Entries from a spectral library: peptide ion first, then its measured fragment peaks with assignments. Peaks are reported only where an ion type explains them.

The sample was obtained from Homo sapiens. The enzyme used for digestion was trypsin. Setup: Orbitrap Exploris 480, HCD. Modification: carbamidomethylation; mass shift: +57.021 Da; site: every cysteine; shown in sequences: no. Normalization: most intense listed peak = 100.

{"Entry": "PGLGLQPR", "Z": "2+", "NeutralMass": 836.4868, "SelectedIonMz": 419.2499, "mz": [740.439, 570.334, 155.081, 683.417, 127.086, 272.171, 513.313, 268.165, 175.119, 400.232, 325.188, 255.145, 240.171], "intensity": [100, 55, 43, 38, 12, 8, 7, 7, 7, 6, 5, 5, 3], "assignment": ["y7", "y5", "b2", "y6", "a2", "y2", "y4", "b3", "y1", "y3", "b4", "y2-NH3", "a3"]}
Conf.: high

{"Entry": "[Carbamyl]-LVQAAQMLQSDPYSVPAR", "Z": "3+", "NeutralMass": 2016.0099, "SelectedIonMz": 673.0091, "mz": [789.421, 395.216, 343.208, 157.096, 129.101, 529.306, 991.475, 1119.544, 692.366, 785.391, 455.259, 256.164, 1232.618, 233.128, 228.133, 526.295, 384.223, 904.449, 442.276, 200.102, 271.139, 326.181, 654.350, 1363.670, 1102.509, 261.122, 136.075, 444.217, 242.150, 872.430], "intensity": [100, 43, 41, 38, 36, 33, 27, 25, 21, 20, 19, 18, 13, 13, 12, 12, 10, 9, 9, 9, 8, 7, 6, 6, 6, 5, 5, 5, 5, 4], "assignment": ["y7", "y7++", "y3", "b1", "a1", "y5", "y9", "y10", "y6", "b7", "b4", "b2", "y11", "internal PY-CO", "internal VQ", "b5", "b3", "y8", "y4", "internal QA", "internal QAA", "y3-NH3", "b6", "y12", "y10-NH3", "internal PY", "immonium Y", "y8-NH3++", "internal LQ", "y16-H2O++"]}
Conf.: fairly high